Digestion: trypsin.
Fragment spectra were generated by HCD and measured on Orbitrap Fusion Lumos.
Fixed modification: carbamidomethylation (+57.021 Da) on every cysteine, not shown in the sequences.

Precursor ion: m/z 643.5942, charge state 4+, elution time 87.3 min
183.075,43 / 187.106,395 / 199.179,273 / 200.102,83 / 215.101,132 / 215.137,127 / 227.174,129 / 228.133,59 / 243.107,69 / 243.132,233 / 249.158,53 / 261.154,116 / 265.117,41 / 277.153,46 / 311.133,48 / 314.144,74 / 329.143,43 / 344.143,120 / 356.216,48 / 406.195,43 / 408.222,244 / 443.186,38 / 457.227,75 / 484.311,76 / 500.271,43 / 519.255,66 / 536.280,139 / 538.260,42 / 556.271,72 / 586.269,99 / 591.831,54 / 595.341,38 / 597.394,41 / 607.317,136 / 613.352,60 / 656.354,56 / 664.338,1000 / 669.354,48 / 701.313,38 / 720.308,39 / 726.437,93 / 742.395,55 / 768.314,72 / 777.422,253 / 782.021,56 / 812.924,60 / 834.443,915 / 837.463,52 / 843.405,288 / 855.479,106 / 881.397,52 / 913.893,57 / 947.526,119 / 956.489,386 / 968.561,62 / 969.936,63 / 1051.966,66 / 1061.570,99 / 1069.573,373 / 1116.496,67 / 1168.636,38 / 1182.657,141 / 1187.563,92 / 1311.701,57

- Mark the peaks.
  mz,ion
664.338,y7
834.443,y9
187.106,a2
956.489,b8
1069.573,b9
843.405,b7
199.179,int LL-CO
777.422,y8
408.222,y4
243.132,int EL
1182.657,b10
536.280,y5
607.317,y6
215.101,b2
227.174,int LL
215.137,int EL-CO
344.143,b3
947.526,y10
261.154,y3
1061.570,y11
586.269,b5
200.102,int AQ
484.311,int KELL
457.227,b4
314.144,int AQN
243.107,int QN
519.255,y5-NH3
812.924,b14²⁺
228.133,int NL
1311.701,b11
656.354,b11²⁺
591.831,b10²⁺
356.216,int ELL
311.133,int EAQ-H2O
500.271,int ELEK
329.143,int EAQ
443.186,int EAQN

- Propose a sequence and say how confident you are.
  DVELEKELLIEAQNLGLGAQFGGK
Chance of being right: 99%

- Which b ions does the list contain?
  b2, b3, b4, b5, b7, b8, b9, b10, b11 and b14.

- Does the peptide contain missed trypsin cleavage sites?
  Uncut after K6; total 1.

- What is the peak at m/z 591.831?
  m/z 591.831 corresponds to b10²⁺, i.e. the first 10 residues (DVELEKELLI), charge 2+.

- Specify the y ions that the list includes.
  y3, y4, y5, y6, y7, y8, y9, y10 and y11.